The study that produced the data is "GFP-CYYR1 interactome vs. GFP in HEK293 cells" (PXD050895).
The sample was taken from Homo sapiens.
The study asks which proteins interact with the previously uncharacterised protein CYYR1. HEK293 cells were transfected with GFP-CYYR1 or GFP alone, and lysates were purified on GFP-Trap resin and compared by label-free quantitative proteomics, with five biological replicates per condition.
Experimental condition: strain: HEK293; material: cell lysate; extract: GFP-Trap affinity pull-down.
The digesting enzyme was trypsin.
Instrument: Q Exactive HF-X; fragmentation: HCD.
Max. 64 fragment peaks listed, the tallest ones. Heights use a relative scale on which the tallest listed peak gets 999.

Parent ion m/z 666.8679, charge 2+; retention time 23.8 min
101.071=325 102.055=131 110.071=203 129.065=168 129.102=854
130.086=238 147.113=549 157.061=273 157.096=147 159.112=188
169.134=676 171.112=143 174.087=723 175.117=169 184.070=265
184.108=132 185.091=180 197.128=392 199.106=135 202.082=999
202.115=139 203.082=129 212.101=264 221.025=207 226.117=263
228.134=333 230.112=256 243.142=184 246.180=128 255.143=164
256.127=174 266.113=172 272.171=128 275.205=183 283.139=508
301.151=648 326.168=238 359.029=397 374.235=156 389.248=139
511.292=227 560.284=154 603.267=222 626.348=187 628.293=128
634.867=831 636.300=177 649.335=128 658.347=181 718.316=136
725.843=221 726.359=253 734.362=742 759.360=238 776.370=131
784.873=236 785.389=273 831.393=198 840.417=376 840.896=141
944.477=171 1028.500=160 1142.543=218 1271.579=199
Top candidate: EM(+15.99)VRADLINKK
Certainty: fairly high
Calculated mass: 1331.7231 Da | Backbone bonds with an ion: 5 of 10 | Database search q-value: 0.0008 | Protein match: Phenylalanine--tRNA ligase beta subunit (FARSB, Q9NSD9) | Protein's organism: Homo sapiens | Observed mass: 1331.721 Da
Fragment assignments: y1-18 129.102, precursor-64^2 634.867, y1 147.113, y1-17 130.086, b7 831.393, y2 275.205, precursor-17^2 658.347, b8 944.477, y3 389.248, b6 718.316, a1 102.055
Another precursor seems to contribute: NSVQTPVENSTNSQHQVK, charge 3, m/z 666.33; its peaks: b2 202.082, y2 246.180, b3 301.151, y3 374.235, y4 511.292, y9 1028.500, y10 1142.543, b12 1271.579